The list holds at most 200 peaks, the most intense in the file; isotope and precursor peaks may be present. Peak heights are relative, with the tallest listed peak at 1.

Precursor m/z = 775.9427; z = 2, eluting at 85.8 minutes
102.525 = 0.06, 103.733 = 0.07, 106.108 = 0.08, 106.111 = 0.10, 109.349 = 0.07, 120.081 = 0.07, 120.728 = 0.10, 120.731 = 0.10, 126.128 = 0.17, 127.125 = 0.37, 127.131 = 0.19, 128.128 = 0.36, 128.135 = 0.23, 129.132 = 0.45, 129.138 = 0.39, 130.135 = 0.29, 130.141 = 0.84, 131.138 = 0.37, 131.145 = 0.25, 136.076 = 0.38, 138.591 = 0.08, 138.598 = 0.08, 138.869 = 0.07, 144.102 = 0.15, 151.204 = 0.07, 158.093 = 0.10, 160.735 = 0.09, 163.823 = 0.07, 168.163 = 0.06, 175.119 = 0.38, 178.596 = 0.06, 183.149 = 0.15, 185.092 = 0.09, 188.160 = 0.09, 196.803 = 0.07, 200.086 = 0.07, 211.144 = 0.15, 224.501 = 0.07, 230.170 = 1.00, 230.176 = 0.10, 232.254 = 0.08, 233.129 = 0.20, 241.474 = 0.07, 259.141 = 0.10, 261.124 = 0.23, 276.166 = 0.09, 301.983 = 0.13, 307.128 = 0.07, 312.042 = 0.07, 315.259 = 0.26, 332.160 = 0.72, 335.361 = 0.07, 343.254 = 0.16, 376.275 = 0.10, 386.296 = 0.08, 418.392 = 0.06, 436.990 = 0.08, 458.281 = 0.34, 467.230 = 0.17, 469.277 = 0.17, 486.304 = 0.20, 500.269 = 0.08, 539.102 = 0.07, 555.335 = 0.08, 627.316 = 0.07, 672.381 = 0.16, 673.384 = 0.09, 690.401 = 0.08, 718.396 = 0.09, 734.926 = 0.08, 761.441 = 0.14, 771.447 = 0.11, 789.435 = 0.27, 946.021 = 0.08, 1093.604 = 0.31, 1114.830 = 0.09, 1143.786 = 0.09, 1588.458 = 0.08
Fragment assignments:
175.119  y1
276.166  y2
486.304  y4
1093.604  y9
343.254  b1
458.281  b2
555.335  b3
718.396  b4
789.435  b5
158.093  y1-NH3
259.141  y2-NH3
469.277  y4-NH3
315.259  a1
690.401  a4
761.441  a5
332.160  int. PYA
136.076  immonium Y
230.170  cleaved tag
126.128  reporter ion
127.125  reporter ion
127.131  reporter ion
128.128  reporter ion
128.135  reporter ion
129.132  reporter ion
129.138  reporter ion
130.135  reporter ion
130.141  reporter ion
131.138  reporter ion
131.145  reporter ion
First choice: [TMT6plex]-LDPYAYIPLTR (confidence 0.99)
PTMs: a TMT 6/10/11-plex tag on the N-terminus; Explained intensity: 66%; Backbone bonds with an ion: 8 of 10; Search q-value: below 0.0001; Neutral mass: 1549.871 Da; Order not shown by the fragments: Y6-I7, P8-L9

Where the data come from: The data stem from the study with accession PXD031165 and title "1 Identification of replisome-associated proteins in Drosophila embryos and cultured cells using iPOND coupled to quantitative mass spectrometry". The analysed material came from Drosophila melanogaster. Recorded for this sample: material: whole embryos; time: 3-5 h after egg laying (post-MZT); extract: iPOND streptavidin pull-down of EdU-labelled nascent chromatin; multiplexed conditions: EdU pulse and thymidine chase replicates. Protease used: trypsin. Fragmentation was done with HCD.